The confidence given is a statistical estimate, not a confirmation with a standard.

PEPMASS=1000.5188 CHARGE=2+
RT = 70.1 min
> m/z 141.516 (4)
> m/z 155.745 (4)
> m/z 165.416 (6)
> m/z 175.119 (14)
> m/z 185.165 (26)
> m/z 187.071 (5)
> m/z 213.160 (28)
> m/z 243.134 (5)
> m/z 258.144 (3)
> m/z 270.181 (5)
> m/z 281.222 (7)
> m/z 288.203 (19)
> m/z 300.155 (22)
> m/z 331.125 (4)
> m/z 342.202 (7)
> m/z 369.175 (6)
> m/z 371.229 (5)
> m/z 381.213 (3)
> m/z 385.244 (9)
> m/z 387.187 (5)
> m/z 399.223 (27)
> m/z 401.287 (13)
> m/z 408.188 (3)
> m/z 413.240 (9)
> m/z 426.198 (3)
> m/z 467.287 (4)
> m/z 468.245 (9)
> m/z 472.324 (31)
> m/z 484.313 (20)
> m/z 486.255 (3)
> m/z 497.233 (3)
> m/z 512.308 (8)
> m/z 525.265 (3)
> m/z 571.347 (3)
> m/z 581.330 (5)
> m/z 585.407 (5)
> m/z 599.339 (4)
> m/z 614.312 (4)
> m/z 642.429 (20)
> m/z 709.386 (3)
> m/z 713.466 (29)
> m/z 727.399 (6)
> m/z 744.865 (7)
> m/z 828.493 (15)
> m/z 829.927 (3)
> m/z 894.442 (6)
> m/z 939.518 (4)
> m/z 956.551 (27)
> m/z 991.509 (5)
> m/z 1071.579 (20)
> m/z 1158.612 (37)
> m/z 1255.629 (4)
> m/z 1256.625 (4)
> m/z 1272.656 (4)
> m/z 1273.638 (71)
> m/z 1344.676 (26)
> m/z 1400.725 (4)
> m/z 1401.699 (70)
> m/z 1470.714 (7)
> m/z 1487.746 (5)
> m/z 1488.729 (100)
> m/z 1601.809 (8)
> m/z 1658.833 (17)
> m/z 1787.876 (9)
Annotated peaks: {"y(1)": 175.119, "a(2)": 185.165, "int EG": 187.071, "b(2)": 213.160, "int LE": 243.134, "int GLS": 258.144, "y(2)": 288.203, "int LEG": 300.155, "int SDQ": 331.125, "b(3)": 342.202, "a(4)": 371.229, "b(4)-H2O": 381.213, "int EGLS": 387.187, "b(4)": 399.223, "y(3)": 401.287, "int LEGL": 413.240, "y(4)": 472.324, "a(5)": 484.313, "b(5)": 512.308, "a(6)": 571.347, "b(6)-H2O": 581.330, "y(5)": 585.407, "b(6)": 599.339, "y(6)": 642.429, "b(8)-H2O": 709.386, "y(7)": 713.466, "b(8)": 727.399, "y(15)++": 744.865, "y(8)": 828.493, "y(17)++": 829.927, "y(18)++": 894.442, "y(9)-NH3": 939.518, "y(9)": 956.551, "prec-H2O++": 991.509, "y(10)": 1071.579, "y(11)": 1158.612, "y(12)-H2O": 1255.629, "y(12)-H2O isotope": 1256.625, "y(12)": 1273.638, "y(13)": 1344.676, "y(14)": 1401.699, "y(15)-H2O": 1470.714, "y(15)": 1488.729, "y(16)": 1601.809, "y(17)": 1658.833, "y(18)": 1787.876}
First choice: VLEGLSGAN(deam)SDQDAGIAIIR (99%)
Molecular formula: C84H142N24O32
Theoretical neutral mass: 1999.0222 Da
Precursor mass error: +0.4 ppm
Matched intensity: 90%
Backbone bonds with an ion: 18 of 19
Observed mass: 1999.023 Da
Residues whose order the peaks leave open: V1-L2

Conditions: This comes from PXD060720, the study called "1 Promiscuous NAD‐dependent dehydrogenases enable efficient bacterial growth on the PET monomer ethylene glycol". The sample material stems from Paracoccus denitrificans SD1. Sample conditions: material: cells. Proteins were digested with trypsin. Instrument: Orbitrap Exploris 480; fragmentation: HCD.